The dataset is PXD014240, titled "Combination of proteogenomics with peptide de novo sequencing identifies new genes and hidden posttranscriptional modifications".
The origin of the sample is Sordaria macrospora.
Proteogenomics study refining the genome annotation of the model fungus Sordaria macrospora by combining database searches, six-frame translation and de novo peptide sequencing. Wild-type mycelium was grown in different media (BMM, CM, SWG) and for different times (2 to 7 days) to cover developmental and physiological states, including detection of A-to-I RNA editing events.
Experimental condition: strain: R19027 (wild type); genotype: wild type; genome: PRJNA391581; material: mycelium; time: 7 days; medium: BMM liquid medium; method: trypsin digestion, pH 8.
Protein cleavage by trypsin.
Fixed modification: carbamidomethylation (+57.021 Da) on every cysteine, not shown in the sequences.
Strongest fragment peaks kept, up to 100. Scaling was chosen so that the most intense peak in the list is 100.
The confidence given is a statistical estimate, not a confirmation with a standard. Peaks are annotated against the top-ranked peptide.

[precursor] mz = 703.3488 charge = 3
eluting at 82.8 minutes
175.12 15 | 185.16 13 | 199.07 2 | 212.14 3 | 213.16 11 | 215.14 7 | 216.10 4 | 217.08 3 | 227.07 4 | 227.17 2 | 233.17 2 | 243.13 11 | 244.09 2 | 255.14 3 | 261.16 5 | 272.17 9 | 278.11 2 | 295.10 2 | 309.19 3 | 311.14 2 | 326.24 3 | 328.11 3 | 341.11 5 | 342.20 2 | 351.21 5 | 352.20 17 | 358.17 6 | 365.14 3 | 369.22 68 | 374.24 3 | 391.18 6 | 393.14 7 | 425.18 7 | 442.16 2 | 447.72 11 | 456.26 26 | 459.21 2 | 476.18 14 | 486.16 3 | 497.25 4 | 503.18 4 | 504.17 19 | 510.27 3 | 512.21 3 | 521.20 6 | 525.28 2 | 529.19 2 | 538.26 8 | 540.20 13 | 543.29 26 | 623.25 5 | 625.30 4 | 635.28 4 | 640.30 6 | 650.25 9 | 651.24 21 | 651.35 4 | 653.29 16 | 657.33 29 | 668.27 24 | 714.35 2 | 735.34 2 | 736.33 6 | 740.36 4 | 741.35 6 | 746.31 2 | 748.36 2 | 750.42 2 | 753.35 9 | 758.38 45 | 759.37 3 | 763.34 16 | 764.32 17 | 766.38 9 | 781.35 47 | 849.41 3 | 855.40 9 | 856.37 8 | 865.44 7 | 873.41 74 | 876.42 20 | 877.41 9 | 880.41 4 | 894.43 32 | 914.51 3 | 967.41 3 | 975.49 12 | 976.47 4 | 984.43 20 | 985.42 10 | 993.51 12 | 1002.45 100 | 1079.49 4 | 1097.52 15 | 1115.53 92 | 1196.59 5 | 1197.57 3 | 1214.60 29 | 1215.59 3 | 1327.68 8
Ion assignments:
- 1002.45: y9
- 1115.53: y10
- 873.41: y8
- 369.22: y3
- 781.35: b7
- 758.38: y7
- 894.43: b8
- 657.33: y6
- 1214.60: y11
- 543.29: y5
- 456.26: y4
- 668.27: b6
- 651.24: b6-17
- 876.42: b8-18
- 984.43: y9-18
- 504.17: b5-17
- 352.20: y3-17
- 764.32: b7-17
- 763.34: b7-18
- 1097.52: y10-18
- 175.12: y1
- 185.16: int LV-28
- 993.51: b9
- 975.49: b9-18
- 243.13: int IE
- 213.16: int LV
- 985.42: y9-17
- 877.41: b8-17
- 753.35: a7
- 650.25: b6-18
- 855.40: y8-18
- 272.17: y2
- 856.37: y8-17
- 1327.68: y12
- 215.14: int IE-28
- 425.18: int GGYF
- 393.14: int DGGY
- 521.20: b5
- 741.35: y7-17
- 351.21: y3-18
- 1196.59: y11-18
- 261.16: int FI
- 341.11: b4-17
- 227.07: b2-17
- 976.47: b9-17
- 740.36: y7-18
- 216.10: a2
- 503.18: b5-18
- 326.24: int ILV
- 217.08: int DT
- 255.14: y2-17
- 1197.57: y11-17
- 374.24: int FIL
- 244.09: b2
- 525.28: y5-18
- 342.20: int VIE
- 227.17: int IL
- 233.17: int FI-28
- 459.21: int IEDT
- 278.11: int GGY
- 199.07: int DT-18
- 311.14: int YF
Sequence: QDGGYFILVIEDTNSSPPR, probability 99%
Share of listed intensity explained: 84%
Species: Sordaria macrospora
Order not fixed by the main ion series: Q1-D2, G3-Y5